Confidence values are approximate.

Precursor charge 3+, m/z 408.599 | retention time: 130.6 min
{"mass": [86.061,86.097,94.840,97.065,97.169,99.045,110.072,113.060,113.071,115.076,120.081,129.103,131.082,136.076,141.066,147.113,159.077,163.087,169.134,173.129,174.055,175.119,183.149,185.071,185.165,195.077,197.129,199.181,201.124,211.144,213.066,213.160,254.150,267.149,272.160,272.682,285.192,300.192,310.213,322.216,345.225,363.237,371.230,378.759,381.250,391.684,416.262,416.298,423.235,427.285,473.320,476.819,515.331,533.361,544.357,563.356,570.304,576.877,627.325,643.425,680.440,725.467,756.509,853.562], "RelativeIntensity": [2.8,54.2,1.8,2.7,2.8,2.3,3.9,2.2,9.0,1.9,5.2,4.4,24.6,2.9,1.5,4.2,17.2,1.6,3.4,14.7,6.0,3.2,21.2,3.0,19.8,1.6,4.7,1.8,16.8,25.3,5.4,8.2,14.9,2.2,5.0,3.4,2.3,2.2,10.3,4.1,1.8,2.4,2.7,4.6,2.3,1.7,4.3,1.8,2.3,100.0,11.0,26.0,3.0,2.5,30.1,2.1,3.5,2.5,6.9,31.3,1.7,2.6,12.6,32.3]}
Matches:
1. ASIVPLVAGLRK	0.99
Modified residues: none; Bonds covered: 10 of 11; Source protein: Dynein heavy chain, cytoplasmic (Dhc64C, P37276); Location: 793-804; Taxon: Drosophila melanogaster; Order not shown by the fragments: L10-R11
Peaks accounted for: 86.097 is immonium L/I, 129.103 is y1-H2O, 131.082 is a2, 141.066 is b2-H2O, 147.113 is y1, 159.077 is b2, 169.134 is int VP-CO, 173.129 is int SI-CO, 183.149 is int PL-CO, 185.165 is int IV-CO, 197.129 is int VP, 201.124 is int SI, 211.144 is int PL, 213.160 is int IV, 254.150 is b3-H2O, 272.160 is b3, 272.682 is y5 2+, 300.192 is int SIV, 310.213 is int IVP, 322.216 is y6 2+, 371.230 is b4, 378.759 is y7 2+, 381.250 is int PLVA, 416.298 is y3, 427.285 is y8 2+, 473.320 is y4, 476.819 is y9 2+, 533.361 is y10 2+, 544.357 is y5, 563.356 is b6-H2O, 576.877 is y11 2+, 643.425 is y6, 680.440 is b7, 756.509 is y7, 853.562 is y8

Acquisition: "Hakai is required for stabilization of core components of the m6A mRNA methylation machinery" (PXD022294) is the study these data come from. The origin of the sample is Drosophila melanogaster. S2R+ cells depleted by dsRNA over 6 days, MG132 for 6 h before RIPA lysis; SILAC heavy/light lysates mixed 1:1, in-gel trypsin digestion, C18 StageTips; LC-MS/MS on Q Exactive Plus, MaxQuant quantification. The sample: strain: S2R+; material: cells; genotype: control knockdown (lacZ dsRNA). Proteolysis: trypsin. Peptides were fragmented with HCD and the spectra were recorded on Q Exactive Plus.